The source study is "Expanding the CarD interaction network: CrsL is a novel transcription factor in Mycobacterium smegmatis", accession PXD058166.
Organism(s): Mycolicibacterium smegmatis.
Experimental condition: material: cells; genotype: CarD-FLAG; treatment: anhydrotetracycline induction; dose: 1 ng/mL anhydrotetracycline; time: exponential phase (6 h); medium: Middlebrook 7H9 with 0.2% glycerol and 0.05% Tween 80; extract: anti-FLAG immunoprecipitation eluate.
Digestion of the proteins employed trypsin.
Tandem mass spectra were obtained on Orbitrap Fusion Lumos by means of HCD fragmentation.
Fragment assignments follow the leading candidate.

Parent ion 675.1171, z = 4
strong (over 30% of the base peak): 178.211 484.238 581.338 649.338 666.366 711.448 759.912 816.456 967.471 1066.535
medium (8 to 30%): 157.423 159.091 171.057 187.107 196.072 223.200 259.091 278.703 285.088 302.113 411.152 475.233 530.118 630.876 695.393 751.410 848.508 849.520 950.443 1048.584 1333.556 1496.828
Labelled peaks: none
Peptide matches: no peptide assigned